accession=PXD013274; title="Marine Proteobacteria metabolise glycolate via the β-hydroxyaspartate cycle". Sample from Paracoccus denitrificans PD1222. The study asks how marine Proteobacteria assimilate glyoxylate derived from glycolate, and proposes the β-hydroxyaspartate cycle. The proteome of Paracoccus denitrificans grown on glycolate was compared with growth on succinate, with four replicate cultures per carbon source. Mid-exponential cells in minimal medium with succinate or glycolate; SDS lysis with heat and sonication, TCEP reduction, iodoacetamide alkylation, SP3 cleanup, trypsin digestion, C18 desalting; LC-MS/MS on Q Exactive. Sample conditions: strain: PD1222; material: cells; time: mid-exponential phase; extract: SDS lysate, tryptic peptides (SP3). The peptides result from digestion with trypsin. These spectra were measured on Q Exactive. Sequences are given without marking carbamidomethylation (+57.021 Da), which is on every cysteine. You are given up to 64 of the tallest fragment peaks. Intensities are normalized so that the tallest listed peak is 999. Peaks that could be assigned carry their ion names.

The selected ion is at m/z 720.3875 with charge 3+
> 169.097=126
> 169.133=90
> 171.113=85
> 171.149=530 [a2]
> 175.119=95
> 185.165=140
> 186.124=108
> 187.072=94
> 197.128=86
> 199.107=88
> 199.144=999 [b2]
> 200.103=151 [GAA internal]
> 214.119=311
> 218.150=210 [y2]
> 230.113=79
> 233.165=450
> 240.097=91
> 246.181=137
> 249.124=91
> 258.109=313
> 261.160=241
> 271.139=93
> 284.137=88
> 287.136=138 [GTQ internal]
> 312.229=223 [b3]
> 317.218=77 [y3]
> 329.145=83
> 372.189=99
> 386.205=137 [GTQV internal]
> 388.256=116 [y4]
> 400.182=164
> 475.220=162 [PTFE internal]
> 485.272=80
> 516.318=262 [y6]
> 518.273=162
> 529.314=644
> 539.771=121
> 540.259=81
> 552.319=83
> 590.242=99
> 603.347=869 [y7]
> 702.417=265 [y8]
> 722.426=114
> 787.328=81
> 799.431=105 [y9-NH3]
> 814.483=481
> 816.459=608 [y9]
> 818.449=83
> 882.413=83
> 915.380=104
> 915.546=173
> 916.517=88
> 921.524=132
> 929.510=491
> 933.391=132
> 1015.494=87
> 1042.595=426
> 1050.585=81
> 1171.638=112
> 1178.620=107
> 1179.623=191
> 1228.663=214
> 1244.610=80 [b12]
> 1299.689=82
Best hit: VVLPTFEDGGTQVNVSGAAVAK - high
Elemental formula: C95H155N25O32
Theoretical neutral mass: 2158.1270 Da
Error: +6.3 ppm
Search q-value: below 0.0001
Protein match: Extracellular solute-binding protein, family 1 (Pden_4447, A1BAG7)
Protein positions: 239-260
Precursor neutral mass: 2158.141 Da
Order not shown by the fragments: P4-Q12, G17-A18, A21-K22